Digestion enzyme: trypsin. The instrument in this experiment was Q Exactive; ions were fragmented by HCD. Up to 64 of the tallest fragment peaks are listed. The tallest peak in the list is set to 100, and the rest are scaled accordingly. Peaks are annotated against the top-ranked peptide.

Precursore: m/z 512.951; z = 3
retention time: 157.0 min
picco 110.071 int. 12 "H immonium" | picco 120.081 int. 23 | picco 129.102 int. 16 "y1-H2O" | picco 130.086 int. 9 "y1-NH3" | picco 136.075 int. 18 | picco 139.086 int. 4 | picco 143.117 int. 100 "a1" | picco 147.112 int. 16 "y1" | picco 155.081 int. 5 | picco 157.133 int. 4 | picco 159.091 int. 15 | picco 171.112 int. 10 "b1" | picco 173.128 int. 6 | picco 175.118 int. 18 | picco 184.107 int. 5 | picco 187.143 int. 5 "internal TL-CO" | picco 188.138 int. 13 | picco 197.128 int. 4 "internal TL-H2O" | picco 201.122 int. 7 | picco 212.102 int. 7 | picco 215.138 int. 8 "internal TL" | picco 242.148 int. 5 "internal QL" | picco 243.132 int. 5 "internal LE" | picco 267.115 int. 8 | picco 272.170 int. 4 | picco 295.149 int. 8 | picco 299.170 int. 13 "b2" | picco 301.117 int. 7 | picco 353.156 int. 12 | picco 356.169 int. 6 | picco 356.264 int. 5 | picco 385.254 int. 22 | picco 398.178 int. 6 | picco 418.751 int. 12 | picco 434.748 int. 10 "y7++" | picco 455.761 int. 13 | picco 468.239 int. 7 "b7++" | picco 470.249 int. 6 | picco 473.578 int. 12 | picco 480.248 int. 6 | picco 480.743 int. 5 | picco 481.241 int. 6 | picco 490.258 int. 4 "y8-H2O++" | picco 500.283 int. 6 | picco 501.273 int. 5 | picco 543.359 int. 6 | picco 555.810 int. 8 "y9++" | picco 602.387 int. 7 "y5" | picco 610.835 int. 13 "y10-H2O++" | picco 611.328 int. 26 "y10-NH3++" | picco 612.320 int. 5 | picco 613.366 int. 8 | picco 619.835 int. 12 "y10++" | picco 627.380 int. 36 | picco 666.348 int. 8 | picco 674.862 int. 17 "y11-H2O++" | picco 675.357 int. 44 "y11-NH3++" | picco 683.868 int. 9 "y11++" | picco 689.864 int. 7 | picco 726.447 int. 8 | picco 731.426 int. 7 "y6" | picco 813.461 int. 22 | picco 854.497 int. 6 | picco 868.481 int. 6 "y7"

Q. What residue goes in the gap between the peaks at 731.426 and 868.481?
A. Between the peaks lies a gap of 137.055, matching histidine (H), for which the residue mass is 137.059.

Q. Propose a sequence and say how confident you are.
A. [+57.0215]-LQQLEHELQTLK
Confidence: 85%
Lower-ranked matches: another sequence or form 15%

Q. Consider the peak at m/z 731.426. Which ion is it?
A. At m/z 731.426: y6, corresponding to the last 6 residues (ELQTLK), charge 1+.

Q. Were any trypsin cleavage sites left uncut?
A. It has none.

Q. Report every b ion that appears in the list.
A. b1, b2 and b7.

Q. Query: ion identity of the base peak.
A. m/z 143.117 is identified as a1, representing the first residue (L), charge 1+, minus CO.